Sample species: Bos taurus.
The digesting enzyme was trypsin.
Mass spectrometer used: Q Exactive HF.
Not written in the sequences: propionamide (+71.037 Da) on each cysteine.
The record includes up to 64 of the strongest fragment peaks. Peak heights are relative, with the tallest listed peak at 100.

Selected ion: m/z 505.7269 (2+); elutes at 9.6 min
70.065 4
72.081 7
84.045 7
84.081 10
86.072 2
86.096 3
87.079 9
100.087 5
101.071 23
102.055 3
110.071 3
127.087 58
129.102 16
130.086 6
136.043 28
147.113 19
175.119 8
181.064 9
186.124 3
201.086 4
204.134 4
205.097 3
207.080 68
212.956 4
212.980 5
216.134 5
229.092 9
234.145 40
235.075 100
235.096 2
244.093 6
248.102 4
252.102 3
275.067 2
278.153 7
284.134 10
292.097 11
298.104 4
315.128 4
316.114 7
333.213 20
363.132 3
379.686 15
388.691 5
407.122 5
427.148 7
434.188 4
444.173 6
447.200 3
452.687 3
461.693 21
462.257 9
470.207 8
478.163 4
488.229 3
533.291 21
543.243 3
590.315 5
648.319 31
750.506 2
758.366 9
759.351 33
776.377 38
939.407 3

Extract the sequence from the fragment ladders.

In neutral form, the 2+ precursor at m/z 505.7269 has a mass of 1009.439 Da.

y ladder from the C-terminus, baseline water + proton = 19.018:
y1 147.113: +128.095 = K
y2 234.145: +87.032 = S
y3 333.213: +99.068 = V
y4 462.257: +129.044 = E
y5 533.291: +71.034 = A
y6 648.319: +115.028 = D
y7 776.377: +128.058 = Q
y8 939.407: +163.030 = M(+31.99)
From: last y ion; to: whole peptide (MH+); difference: 71.04 = A

b series, N-terminal end first, starting from the mass of a proton (1.007):
b2 235.075: +234.068 = tentatively M(+15.99) + S, order unknown
b3 363.132: +128.057 = Q
b4 478.163: +115.031 = D

It matches AM[Dioxidation]QDAEVSK, which is 1009.439 Da by calculation.

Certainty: good
Identified fragments: [(72.08, "Imm-V"), (84.05, "Imm-E-H2O"), (84.08, "Imm-K-NH3"), (101.07, "Imm-Q"), (102.06, "Imm-E"), (129.10, "y1-H2O"), (130.09, "y1-NH3"), (147.11, "y1"), (201.09, "int(AE)"), (207.08, "a2"), (216.13, "y2-H2O"), (234.15, "y2"), (235.08, "b2"), (244.09, "int(QD)"), (292.10, "int(M[Dioxidation]Q)"), (298.10, "int(DAE-H2O)"), (315.13, "int(QDA)"), (316.11, "int(DAE)"), (333.21, "y3"), (363.13, "b3"), (379.69, "y7-H2O++"), (388.69, "y7++"), (407.12, "int(M[Dioxidation]QD)"), (444.17, "int(QDAE)"), (461.69, "y8-NH3++"), (462.26, "y4"), (470.21, "y8++"), (478.16, "b4"), (533.29, "y5"), (648.32, "y6"), (758.37, "y7-H2O"), (759.35, "y7-NH3"), (776.38, "y7"), (939.41, "y8")]